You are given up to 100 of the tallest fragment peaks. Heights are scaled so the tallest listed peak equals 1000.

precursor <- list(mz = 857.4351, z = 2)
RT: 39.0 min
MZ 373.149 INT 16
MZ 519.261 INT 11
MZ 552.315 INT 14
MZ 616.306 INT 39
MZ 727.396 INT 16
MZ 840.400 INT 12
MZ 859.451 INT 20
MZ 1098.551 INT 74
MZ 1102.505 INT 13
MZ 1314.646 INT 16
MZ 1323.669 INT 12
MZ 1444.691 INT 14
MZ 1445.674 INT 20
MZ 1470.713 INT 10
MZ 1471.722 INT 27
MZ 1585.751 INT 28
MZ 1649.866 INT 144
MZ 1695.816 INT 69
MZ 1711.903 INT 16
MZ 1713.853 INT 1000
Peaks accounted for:
519.26: y4
616.31: y5
840.40: y7
1102.51: y9
1444.69: y12
727.40: b7
1098.55: b10
1323.67: b12
1470.71: b13
552.32: y5-CH4SO
1713.85: precursor
Possible identities: {"GVIVDKDFSHPQM[Oxidation]PK": "fairly confident, 90%"}
Error: +0.0 ppm
Intensity explained: 77%
Backbone bonds with an ion: 8 of 14
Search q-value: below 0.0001
Protein: T-complex protein 1 subunit epsilon (CCT5, P48643)
Residues: 227-241
Organism: Homo sapiens
Neutral mass: 1712.856 Da
Residues whose order the peaks leave open: G1-I3, V4-K6, S9-H10, P14-K15

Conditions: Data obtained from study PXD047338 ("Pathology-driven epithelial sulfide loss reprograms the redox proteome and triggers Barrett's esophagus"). Biological source: Homo sapiens. Experimental condition: material: esophageal biopsy. Peptides were produced with trypsin as the protease. The data come from timsTOF Pro 2.